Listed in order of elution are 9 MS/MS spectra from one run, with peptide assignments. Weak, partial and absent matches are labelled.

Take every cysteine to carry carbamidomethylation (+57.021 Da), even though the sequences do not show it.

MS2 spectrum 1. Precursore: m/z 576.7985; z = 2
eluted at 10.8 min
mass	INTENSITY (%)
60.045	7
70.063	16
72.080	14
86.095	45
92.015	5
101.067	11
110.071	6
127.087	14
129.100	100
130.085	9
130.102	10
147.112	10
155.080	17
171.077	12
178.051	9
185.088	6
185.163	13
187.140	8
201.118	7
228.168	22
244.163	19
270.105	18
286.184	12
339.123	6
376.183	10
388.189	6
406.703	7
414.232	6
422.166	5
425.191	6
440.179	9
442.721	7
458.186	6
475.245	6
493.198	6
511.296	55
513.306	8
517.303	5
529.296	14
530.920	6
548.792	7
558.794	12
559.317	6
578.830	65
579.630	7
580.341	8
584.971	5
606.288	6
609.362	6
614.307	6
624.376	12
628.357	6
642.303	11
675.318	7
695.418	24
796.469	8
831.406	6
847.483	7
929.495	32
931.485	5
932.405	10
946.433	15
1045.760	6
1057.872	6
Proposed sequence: GPDSTALPQPR[+14.0157]
Assignment confidence: 0.85
Theoretical neutral mass: 1151.5935 Da; Mass error: -9.6 ppm; Explained intensity: 32%; Backbone bonds with an ion: 7 of 10
What each peak is:
mz,ion
60.045,Imm-S
70.063,Imm-P
86.095,Imm-L/I
127.087,a2
155.080,b2
270.105,b3
286.184,y2
339.123,b4-H2O
440.179,b5-H2O
458.186,b5
511.296,y4
614.307,a7
624.376,y5
642.303,b7
695.418,y6
796.469,y7

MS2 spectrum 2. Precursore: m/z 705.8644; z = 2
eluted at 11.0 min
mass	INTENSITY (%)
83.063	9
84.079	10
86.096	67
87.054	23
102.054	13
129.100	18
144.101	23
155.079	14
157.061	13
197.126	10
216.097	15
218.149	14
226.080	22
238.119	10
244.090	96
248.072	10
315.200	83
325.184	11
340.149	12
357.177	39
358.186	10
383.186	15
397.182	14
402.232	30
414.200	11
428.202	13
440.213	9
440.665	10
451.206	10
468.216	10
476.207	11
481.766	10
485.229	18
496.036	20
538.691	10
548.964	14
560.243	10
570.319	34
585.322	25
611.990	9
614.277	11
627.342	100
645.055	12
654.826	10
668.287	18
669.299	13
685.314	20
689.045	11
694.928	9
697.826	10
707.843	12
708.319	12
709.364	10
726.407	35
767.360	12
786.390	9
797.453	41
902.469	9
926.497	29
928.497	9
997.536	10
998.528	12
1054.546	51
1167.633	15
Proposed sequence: not identified

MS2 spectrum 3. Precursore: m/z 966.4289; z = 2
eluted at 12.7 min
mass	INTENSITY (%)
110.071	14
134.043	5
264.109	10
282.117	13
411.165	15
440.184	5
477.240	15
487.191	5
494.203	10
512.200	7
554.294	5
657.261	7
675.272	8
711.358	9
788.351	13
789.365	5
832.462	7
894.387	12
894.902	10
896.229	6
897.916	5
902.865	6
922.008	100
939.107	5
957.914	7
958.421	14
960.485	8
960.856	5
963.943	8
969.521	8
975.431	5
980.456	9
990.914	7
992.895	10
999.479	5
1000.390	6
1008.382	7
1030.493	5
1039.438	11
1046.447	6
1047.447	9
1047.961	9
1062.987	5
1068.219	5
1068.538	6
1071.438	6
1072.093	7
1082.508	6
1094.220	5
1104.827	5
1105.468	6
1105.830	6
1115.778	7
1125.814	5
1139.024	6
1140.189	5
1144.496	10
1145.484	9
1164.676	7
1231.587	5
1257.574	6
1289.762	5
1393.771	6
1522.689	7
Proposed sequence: SGHETYLWSCPHSGWK
Assignment confidence: 0.99
Theoretical neutral mass: 1930.8421 Da; Mass error: +0.6 ppm; Explained intensity: 30%; Backbone bonds with an ion: 9 of 15; Cleavage: one end was not made by the enzyme
What each peak is:
mz,ion
110.071,Imm-H
264.109,b3-H2O
282.117,b3
411.165,b4
477.240,y4
494.203,b5-H2O
512.200,b5
657.261,b6-H2O
675.272,b6
711.358,y6
788.351,b7
894.387,y14++
957.914,parent-NH3++
958.421,y8
1144.496,y9
1257.574,y10

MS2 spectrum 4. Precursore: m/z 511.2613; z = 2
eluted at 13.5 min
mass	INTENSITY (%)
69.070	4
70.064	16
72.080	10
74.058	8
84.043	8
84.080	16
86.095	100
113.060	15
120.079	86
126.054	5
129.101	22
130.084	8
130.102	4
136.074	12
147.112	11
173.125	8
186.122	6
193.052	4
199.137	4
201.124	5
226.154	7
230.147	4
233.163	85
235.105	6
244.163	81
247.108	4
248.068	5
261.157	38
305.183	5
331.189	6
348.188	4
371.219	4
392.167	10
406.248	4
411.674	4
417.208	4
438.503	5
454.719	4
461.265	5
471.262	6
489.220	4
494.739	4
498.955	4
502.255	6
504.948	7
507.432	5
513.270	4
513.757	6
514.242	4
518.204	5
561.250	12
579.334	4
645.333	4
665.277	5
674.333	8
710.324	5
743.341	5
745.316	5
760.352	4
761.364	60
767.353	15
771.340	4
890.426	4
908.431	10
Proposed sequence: LFSLSDDPK
Assignment confidence: 0.99
Theoretical neutral mass: 1020.5128 Da; Mass error: -4.6 ppm; Explained intensity: 72%; Backbone bonds with an ion: 6 of 8; Cleavage: one end was not made by the enzyme
What each peak is:
mz,ion
70.064,Imm-P
84.080,Imm-K-NH3
86.095,Imm-L/I
120.079,Imm-F
129.101,y1-H2O
130.084,y1-NH3
130.102,y1-H2O 13C
147.112,y1
201.124,internal SL
226.154,y2-H2O
233.163,a2
235.105,internal FS
244.163,y2
261.157,b2
348.188,b3
454.719,y8++
502.255,parent-H2O++
561.250,y5
674.333,y6
760.352,b7-H2O
761.364,y7
890.426,y8-H2O
908.431,y8

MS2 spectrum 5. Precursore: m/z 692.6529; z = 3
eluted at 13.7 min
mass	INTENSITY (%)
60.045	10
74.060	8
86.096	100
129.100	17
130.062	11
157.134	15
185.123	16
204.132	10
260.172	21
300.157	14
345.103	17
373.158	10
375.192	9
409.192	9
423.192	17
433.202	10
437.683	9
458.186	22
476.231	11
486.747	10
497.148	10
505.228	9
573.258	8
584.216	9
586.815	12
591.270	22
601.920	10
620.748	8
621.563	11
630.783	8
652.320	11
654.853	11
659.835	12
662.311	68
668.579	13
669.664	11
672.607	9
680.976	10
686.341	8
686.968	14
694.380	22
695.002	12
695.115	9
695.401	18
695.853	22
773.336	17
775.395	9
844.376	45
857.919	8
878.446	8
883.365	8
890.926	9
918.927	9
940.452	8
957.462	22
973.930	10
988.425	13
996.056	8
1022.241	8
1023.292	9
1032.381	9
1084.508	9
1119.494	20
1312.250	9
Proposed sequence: GDRSEDLAINDDLADTDAR[+14.0157]
Assignment confidence: 0.35
What each peak is:
mz,ion
60.045,Imm-S
74.060,Imm-T
86.096,Imm-L/I
260.172,y2
300.157,internal DLA
345.103,internal NDD
375.192,y3
458.186,internal INDD
573.258,y5-H2O
591.270,y5
652.320,y12++
662.311,y6
686.968,parent-NH3+++
773.336,b7
775.395,y7
844.376,b8
940.452,b9-NH3
957.462,b9
988.425,y9-NH3
1119.494,y10

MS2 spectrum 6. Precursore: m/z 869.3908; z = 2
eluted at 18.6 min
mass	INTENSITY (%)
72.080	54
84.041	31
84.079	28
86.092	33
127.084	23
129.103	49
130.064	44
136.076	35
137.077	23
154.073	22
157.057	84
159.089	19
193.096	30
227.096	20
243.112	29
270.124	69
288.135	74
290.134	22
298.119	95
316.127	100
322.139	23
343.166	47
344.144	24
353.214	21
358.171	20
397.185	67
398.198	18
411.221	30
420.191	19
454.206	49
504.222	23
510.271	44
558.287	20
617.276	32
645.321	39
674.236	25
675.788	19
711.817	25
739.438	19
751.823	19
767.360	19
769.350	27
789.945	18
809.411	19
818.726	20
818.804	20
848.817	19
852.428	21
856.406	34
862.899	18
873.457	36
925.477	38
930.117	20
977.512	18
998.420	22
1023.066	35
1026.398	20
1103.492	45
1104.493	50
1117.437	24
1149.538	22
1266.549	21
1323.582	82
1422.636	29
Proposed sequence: no confident match

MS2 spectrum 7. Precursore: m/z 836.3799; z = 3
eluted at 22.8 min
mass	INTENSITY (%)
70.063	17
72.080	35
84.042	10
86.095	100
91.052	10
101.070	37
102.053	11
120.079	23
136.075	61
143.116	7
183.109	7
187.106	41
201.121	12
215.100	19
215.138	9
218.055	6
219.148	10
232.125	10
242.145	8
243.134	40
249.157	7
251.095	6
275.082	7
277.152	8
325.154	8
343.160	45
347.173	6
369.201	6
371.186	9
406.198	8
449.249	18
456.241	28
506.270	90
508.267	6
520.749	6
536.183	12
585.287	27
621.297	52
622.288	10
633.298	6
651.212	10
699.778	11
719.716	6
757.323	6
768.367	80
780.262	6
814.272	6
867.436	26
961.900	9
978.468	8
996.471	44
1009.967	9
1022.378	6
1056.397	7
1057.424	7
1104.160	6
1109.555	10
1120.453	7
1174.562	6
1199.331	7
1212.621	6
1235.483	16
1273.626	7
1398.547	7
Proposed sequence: DVQLEGGCNFDYIEVFDGPYR[+14.0157]
Assignment confidence: 0.85
Theoretical neutral mass: 2506.1111 Da; Mass error: +2.7 ppm; Explained intensity: 77%; Backbone bonds with an ion: 13 of 20
What each peak is:
mz,ion
70.063,Imm-P
72.080,Imm-V
86.095,Imm-L/I
101.070,Imm-Q
120.079,Imm-F
136.075,Imm-Y
187.106,a2
215.100,b2
215.138,internal LE-CO
243.134,internal LE
249.157,internal YI-CO
275.082,internal CN
277.152,internal YI
325.154,b3-H2O
343.160,b3
406.198,internal YIE
449.249,y3
456.241,b4
506.270,y4
585.287,b5
621.297,y5
768.367,y6
867.436,y7
961.900,y16++
978.468,y8-H2O
996.471,y8
1109.555,y9
1120.453,b10
1235.483,b11
1398.547,b12

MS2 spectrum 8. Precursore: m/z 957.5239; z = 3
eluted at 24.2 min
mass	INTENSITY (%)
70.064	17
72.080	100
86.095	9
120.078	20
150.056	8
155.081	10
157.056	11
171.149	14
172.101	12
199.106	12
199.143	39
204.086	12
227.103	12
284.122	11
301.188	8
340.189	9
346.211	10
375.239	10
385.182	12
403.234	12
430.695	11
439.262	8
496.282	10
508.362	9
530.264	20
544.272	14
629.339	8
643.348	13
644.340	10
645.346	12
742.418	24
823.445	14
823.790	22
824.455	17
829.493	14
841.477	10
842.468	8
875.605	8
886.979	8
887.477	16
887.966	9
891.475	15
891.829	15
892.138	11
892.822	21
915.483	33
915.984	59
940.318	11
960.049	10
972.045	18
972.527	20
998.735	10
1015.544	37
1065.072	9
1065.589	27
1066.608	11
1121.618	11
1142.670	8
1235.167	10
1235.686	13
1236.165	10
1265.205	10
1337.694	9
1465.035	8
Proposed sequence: VVFGPELVSLGPEEQFTVLSLSAGR[+14.0157]PK
Assignment confidence: 0.35
What each peak is:
mz,ion
70.064,Imm-P
72.080,Imm-V
86.095,Imm-L/I
120.078,Imm-F
155.081,internal GP
171.149,a2
199.106,internal PE-CO
199.143,b2
227.103,internal PE
284.122,internal GPE
346.211,b3
375.239,a4
403.234,b4
629.339,b6
742.418,b7
829.493,y8
841.477,b8
886.979,y16++
887.477,y16++ 13C
891.475,y25+++
915.483,y17++
915.984,y17++ 13C
972.045,y18++
1015.544,y19++
1065.072,y20++
1121.618,y21++
1142.670,y11

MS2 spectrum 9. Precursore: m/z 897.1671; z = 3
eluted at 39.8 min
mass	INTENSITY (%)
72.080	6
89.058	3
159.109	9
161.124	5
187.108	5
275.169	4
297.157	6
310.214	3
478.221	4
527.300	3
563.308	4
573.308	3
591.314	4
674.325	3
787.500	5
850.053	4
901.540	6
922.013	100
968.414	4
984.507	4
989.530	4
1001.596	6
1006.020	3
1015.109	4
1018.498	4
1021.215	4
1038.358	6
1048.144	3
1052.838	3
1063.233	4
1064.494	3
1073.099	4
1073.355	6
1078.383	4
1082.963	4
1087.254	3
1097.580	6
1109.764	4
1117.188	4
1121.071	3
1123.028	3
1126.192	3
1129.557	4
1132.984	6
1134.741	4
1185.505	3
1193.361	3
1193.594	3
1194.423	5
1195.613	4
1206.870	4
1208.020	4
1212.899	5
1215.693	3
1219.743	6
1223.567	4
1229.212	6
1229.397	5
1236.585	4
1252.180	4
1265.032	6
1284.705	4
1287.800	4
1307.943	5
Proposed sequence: SVGAYLPAVFEEVLDVVNAVILTE[+14.0157]K
Assignment confidence: 0.35
What each peak is:
mz,ion
72.080,Imm-V
187.108,b2
297.157,b4-H2O
478.221,b5
573.308,b6-H2O
591.314,b6
787.500,y7
901.540,y8
1252.180,y23++

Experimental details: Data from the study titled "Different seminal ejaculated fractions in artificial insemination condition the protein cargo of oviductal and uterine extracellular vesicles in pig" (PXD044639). Species sampled: Sus scrofa domesticus. Recorded for this sample: strain: Large White x Landrace crossbred sows; time: day 6 after onset of estrus or insemination; method: Agilent 6550 Q-TOF, reversed-phase C18, positive ESI, auto MS/MS. Proteins were cut into peptides with trypsin. Precursor fragmentation: CID.